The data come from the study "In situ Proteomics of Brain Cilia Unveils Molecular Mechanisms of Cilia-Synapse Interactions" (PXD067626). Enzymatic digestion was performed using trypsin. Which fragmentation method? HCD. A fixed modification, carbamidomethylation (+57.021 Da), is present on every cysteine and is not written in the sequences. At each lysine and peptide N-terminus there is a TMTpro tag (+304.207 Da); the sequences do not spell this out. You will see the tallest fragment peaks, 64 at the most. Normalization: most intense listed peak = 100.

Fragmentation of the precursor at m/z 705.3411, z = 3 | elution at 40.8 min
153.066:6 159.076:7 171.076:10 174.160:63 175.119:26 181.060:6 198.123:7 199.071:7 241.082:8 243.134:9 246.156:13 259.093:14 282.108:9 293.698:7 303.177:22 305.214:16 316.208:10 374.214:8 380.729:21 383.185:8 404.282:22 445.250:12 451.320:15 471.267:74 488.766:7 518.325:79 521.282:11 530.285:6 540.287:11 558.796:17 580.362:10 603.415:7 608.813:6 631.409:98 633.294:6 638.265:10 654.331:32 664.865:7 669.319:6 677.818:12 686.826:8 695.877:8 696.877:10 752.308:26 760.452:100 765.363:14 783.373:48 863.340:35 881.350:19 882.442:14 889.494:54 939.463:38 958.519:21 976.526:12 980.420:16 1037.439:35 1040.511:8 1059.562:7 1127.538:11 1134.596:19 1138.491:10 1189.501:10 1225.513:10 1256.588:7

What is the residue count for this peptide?
17 residues in total.

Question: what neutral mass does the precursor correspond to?
2113.001 Da; that is (m/z − 1.00728) times 3.

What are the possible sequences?
VNLEESTGVENS[+79.9663]PAGAR
Confidence: firm, 99%

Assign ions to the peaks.
y1 175.12, y2 246.16, y3 303.18, y4 374.21, y5 471.27, y6 638.27, y7 752.31, y8 881.35, y9 980.42, y10 1037.44, y11 1138.49, y12 1225.51, b1 404.28, b2 518.33, b3 631.41, b4 760.45, b5 889.49, b6 976.53, b8 1134.60, y6-H3PO4 540.29, y7-H3PO4 654.33, y8-H3PO4 783.37, y8-H2O 863.34, y9-H3PO4 882.44, y10-H3PO4 939.46, y11-H3PO4 1040.51, y12-H3PO4 1127.54, y13-H3PO4 1256.59, b6-H2O 958.52, b7-H2O 1059.56, a3 603.42, int. TG 159.08, int. EE-H2O 241.08, int. LE 243.13, int. EE 259.09, whole tag 305.21

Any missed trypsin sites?
Missed sites: 0.

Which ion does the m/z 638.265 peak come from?
Identity of m/z 638.265: y6 - the last 6 residues (SPAGAR), charge 1+.

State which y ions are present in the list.
y1, y2, y3, y4, y5, y6, y7, y8, y9, y10, y11 and y12.